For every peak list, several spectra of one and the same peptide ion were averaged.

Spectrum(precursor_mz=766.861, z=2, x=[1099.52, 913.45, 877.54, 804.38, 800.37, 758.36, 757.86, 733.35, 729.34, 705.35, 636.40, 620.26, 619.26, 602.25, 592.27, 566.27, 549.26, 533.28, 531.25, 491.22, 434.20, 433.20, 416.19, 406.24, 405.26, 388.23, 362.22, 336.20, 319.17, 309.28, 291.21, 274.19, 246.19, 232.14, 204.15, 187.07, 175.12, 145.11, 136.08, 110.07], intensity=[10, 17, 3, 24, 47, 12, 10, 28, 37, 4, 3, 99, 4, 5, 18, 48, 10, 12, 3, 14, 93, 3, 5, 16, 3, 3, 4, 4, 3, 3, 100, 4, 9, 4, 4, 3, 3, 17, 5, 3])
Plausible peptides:
1. (itraq4)-SSDGEIAYC(cam)DK(itraq4) [0.99]
Modifications: an iTRAQ 4-plex tag on the N-terminus, carbamidomethylation on C9 and an iTRAQ 4-plex tag on K11 | Intensity explained: 90% | Bond coverage: 10 of 10
Annotated peaks: 291.21: y(1) | 620.26: b(5) | 434.20: b(3) | 566.27: y(3) | 800.37: y(5) | 729.34: y(4) | 733.35: b(6) | 804.38: b(7) | 592.27: a(5) | 913.45: y(6) | 145.11: cleaved tag | 406.24: y(2) | 491.22: b(4) | 758.36: parent-H2O^2 13C | 757.86: parent-H2O^2 | 1099.52: y(8) | 416.19: b(3)-H2O | 602.25: b(5)-H2O | 136.08: imm. Y | 705.35: a(6) | 232.14: b(1) | 274.19: y(1)-NH3 | 204.15: a(1) | 319.17: b(2) | 388.23: y(2)-H2O | 187.07: int GE

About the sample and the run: Source organism: Plasmodium falciparum. Note that fragmentation was by HCD.